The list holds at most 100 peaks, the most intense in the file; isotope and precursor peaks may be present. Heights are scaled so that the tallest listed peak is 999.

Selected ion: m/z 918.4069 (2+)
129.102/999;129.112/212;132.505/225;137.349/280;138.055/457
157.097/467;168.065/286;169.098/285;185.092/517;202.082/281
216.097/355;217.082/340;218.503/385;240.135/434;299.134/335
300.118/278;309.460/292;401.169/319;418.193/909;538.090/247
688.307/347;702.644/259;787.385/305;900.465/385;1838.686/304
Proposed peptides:
- KLEDSDVIDDSNSPSNT [90%]
PTMs: none; Calculated mass: 1834.8068 Da; Matched intensity: 35%; Cleavages seen: 4 of 16; Source protein: Uncharacterized protein (NFIA_015410, A1D355); Termini: one end was not made by the enzyme
Marked peaks:
216.10 y2-H2O
217.08 y2-NH3
299.13 internal NSP
401.17 y4-NH3
418.19 y4
688.31 b6
787.39 b7
900.47 b8

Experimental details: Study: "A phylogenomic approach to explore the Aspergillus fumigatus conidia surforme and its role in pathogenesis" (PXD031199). The digestion used trypsin. Run on Q Exactive HF.